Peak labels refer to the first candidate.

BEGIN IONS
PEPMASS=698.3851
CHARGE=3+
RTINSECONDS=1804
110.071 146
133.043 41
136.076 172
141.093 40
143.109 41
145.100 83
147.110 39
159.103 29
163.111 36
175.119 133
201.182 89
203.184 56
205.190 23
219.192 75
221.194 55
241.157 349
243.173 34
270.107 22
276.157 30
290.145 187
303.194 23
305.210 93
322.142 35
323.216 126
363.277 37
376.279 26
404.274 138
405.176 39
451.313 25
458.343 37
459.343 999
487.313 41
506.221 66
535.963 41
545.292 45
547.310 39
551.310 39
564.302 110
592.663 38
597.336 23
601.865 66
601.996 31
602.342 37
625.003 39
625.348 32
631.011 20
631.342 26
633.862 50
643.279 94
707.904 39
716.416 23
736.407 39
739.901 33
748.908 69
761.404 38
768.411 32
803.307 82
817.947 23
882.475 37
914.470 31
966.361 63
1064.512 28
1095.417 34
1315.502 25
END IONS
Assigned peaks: imm H at 110.07, cleaved tag at 305.21, b3 at 547.31, y6 at 597.34, b9-H2O++ at 739.90, b9++ at 748.91, b5 at 761.40, b8 at 1064.51
Proposed peptide: [+304.2054]-GANVDSTDK[+304.2054]HGISAL, 0.55
Precursor neutral mass: 2092.133 Da

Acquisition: Sample: Penaeus vannamei. The sample: material: hepatopancreas; treatment: white spot syndrome virus infection; time: 12 h post infection. Protein digestion was performed with trypsin. Spectra from Q Exactive HF.